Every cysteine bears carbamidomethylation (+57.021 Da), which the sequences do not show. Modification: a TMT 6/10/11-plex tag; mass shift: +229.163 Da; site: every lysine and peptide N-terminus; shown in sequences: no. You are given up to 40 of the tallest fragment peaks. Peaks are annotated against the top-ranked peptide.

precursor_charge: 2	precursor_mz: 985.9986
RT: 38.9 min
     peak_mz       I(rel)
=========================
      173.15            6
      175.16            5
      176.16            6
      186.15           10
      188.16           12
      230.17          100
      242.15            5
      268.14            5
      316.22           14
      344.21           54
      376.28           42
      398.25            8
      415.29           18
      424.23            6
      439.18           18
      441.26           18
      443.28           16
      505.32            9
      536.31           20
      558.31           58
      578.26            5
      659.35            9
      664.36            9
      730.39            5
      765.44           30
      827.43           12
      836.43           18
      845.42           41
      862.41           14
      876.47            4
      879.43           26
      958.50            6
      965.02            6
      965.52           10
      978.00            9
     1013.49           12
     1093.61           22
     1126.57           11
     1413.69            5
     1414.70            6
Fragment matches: y1 (376.28); y2 (536.31); y3 (664.36); y4 (827.43); y6 (1013.49); y7 (1126.57); y10 (1413.69); b1 (344.21); b2 (443.28); b3 (558.31); b4 (659.35); b5 (730.39); b6 (845.42); b7 (958.50); a1 (316.22); a2 (415.29); whole tag (230.17); y10+i (1414.70)
Assignment: NVDTADIGEYQCK (99%)
Precursor mass error: +0.3 ppm
Intensity explained: 63%
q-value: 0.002
Protein: Titin (Ttn, A2ASS6)
Observed mass: 1969.983 Da
Termini: one end was not made by the enzyme

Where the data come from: Taxon: Mus musculus. Recorded for this sample: strain: C57BL/6 background; material: tibialis anterior muscle; health: mixed: healthy and Duchenne muscular dystrophy models; time: 80 weeks of age; multiplexed genotypes: wild type, mdx, mdx52 (3 mice each); fraction: IEF fraction 18. The digesting enzyme was trypsin. Acquisition: HCD on Q Exactive.